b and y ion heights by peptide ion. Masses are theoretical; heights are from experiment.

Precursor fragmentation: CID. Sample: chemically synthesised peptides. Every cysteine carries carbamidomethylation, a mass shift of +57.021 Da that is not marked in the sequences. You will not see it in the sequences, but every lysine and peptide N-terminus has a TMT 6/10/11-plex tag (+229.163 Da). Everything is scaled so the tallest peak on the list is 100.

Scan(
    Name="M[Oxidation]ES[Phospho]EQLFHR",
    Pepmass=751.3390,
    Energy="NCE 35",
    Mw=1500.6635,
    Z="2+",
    peakList={
    286.669: (1, "y_4^2+"),
    312.178: (8, "y_2"),
    350.698: (1, "y_5^2+"),
    377.206: (10, "b_1"),
    459.246: (18, "y_3"),
    498.719: (1, "y_7^2+"),
    506.248: (13, "b_2"),
    563.240: (8, "y_8^2+"),
    572.330: (16, "y_4"),
    664.283: (100, "b_8^2+"),
    673.247: (23, "b_3"),
    700.389: (33, "y_5"),
    802.289: (7, "b_4"),
    829.432: (34, "y_6"),
    930.348: (8, "b_5"),
    996.430: (11, "y_7"),
    1043.432: (12, "b_6"),
    1125.472: (6, "y_8"),
    1190.500: (12, "b_7"),
    1327.559: (12, "b_8")
}
)

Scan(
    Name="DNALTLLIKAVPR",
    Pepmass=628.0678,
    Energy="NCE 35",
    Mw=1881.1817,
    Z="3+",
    peakList={
    272.172: (19, "y_2"),
    345.197: (44, "b_1"),
    371.240: (9, "y_3"),
    400.271: (49, "y_5^2+"),
    442.277: (6, "y_4"),
    456.813: (47, "y_6^2+"),
    459.240: (13, "b_2"),
    513.355: (46, "y_7^2+"),
    530.277: (56, "b_3"),
    569.897: (38, "y_8^2+"),
    643.361: (10, "b_4"),
    676.963: (21, "y_10^2+"),
    712.482: (65, "y_11^2+"),
    720.963: (3, "b_9^2+"),
    744.409: (22, "b_5"),
    769.503: (73, "y_12^2+"),
    799.535: (62, "y_5"),
    806.016: (5, "b_11^2+"),
    854.542: (44, "b_12^2+"),
    857.493: (100, "b_6"),
    912.619: (37, "y_6"),
    970.577: (62, "b_7"),
    1025.703: (15, "y_7"),
    1083.661: (6, "b_8"),
    1138.787: (6, "y_8"),
    1239.835: (3, "y_9")
}
)

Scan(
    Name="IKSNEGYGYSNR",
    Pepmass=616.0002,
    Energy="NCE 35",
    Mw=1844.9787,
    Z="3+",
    peakList={
    175.119: (3, "y_1"),
    289.162: (2, "y_2"),
    343.254: (12, "b_1"),
    350.760: (17, "b_2^2+"),
    376.194: (10, "y_3"),
    380.175: (13, "y_6^2+"),
    394.276: (10, "b_3^2+"),
    451.297: (53, "b_4^2+"),
    473.207: (5, "y_8^2+"),
    515.818: (77, "b_5^2+"),
    530.228: (7, "y_9^2+"),
    539.257: (8, "y_4"),
    544.329: (73, "b_6^2+"),
    573.744: (20, "y_10^2+"),
    596.279: (47, "y_5"),
    625.861: (38, "b_7^2+"),
    654.372: (55, "b_8^2+"),
    700.512: (3, "b_2"),
    735.903: (33, "b_9^2+"),
    752.373: (53, "y_11^2+"),
    759.342: (13, "y_6"),
    779.419: (22, "b_10^2+"),
    787.544: (5, "b_3"),
    816.363: (58, "y_7"),
    836.441: (100, "b_11^2+"),
    945.406: (12, "y_8"),
    1059.449: (5, "y_9"),
    1087.651: (2, "b_6"),
    1146.481: (10, "y_10")
}
)